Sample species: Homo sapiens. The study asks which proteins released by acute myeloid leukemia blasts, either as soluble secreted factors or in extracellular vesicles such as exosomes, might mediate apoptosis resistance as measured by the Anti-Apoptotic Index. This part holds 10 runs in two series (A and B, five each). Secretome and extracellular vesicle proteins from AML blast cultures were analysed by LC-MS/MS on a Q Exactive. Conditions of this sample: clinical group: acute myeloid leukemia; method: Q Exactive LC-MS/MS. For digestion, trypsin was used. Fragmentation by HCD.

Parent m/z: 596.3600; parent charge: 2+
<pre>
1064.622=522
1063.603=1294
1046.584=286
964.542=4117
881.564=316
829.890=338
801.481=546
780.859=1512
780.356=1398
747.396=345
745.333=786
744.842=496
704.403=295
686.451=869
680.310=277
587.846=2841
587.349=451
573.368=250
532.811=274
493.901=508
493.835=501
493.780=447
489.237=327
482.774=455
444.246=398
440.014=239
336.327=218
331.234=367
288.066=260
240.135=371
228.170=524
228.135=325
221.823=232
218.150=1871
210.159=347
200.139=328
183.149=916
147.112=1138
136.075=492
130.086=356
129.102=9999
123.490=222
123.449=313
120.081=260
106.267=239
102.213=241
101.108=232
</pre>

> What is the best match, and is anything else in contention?
1. KVYDLNKIAK, firm, 99%

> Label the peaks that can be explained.
101.108 -> a(1), 129.102 -> y(1)-H2O, 130.086 -> y(1)-NH3, 136.075 -> immonium Y, 147.112 -> y(1), 200.139 -> y(2)-H2O, 210.159 -> b(2)-H2O, 218.150 -> y(2), 228.135 -> int(LN), 228.170 -> b(2), 331.234 -> y(3), 482.774 -> y(8)^2, 489.237 -> b(4)-NH3, 573.368 -> y(5), 587.349 -> parent-H2O^2, 587.846 -> parent-NH3^2, 686.451 -> y(6), 801.481 -> y(7), 964.542 -> y(8), 1046.584 -> y(9)-NH3, 1063.603 -> y(9)

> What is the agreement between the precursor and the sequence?
That is an error of +2.6 ppm, since the calculated m/z is 596.3584.

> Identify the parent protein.
Ester hydrolase C11orf54 (C11orf54, Q9H0W9), residues 76 to 85.